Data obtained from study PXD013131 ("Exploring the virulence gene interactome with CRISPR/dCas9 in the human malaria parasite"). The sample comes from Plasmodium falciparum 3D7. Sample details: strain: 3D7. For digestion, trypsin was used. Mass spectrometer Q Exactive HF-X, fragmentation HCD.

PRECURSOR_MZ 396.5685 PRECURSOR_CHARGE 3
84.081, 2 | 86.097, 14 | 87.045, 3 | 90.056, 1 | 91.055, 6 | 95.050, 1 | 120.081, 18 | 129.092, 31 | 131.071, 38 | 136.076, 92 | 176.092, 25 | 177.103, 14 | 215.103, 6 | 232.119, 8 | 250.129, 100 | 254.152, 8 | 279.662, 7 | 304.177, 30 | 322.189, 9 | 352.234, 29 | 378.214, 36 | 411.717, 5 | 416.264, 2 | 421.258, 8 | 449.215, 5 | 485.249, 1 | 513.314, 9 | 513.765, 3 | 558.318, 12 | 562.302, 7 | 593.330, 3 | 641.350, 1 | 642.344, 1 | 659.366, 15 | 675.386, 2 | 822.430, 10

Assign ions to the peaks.
416.264,y3 +LQR
513.314,y4 +P
449.215,b3 +RYE
562.302,b4 +L
675.386,b5 +I
378.214,b6-NH3++
86.097,imm L/I
136.076,imm Y

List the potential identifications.
RYELIPLQR
Assignment confidence: 0.98
Likely co-fragmented peptide: YGFYTHVFR (3+, m/z 397.20): y2 322.189, y3 421.258, y4 558.318, y5 659.366, y6 822.430